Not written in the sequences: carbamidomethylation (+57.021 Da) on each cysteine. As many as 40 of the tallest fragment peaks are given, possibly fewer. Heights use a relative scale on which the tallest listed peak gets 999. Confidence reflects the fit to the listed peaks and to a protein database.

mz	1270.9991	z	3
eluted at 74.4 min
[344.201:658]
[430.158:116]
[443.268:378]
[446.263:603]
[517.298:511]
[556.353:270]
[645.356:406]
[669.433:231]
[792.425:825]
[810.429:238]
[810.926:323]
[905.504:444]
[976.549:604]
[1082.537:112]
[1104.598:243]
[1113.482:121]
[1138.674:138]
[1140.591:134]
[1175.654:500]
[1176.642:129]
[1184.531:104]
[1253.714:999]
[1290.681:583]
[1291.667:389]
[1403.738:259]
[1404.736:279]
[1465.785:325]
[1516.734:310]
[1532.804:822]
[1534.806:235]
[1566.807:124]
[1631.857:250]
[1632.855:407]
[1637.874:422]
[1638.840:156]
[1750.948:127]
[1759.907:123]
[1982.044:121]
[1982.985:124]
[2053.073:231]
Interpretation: MLVVLLQANRDPDTAIDDAQVELDAQALFQAGELK
Certainty: 0.99
PTMs: none; Chemical formula: C166H272N44O56S; Precursor mass error: +6.4 ppm; Intensity explained: 85%; Bonds covered: 23 of 34; From protein: Annexin A5 (Anxa5, P48036); Location: 150-184; Precursor neutral mass: 3809.975 Da
Peak labels: 1253.71 (b11), 792.43 (y7), 1532.80 (y14), 344.20 (b3), 976.55 (y9), 446.26 (y4), 1290.68 (y12), 517.30 (y5), 1175.65 (y11), 905.50 (y8), 1637.87 (b15), 1632.86 (y15 13C), 645.36 (y6), 443.27 (b4), 1465.79 (b13), 810.93 (b15-17(2+)), 1404.74 (y13 13C), 556.35 (b5), 1403.74 (y13), 1631.86 (y15), 1104.60 (y10), 810.43 (b15-18(2+)), 669.43 (b6), 1638.84 (b30-18(2+)), 1138.67 (b10), 1750.95 (b16), 1566.81 (b14), 1759.91 (y16), 430.16 (internal-DDAQ)

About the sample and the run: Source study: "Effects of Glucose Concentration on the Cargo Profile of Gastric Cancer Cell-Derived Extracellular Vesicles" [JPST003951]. Biological source: Mus musculus. Sample details: strain: GAN-KP gastric cancer cells; material: extracellular vesicles from conditioned medium. The peptides come from proteins digested with trypsin. The instrument in this experiment was Q Exactive.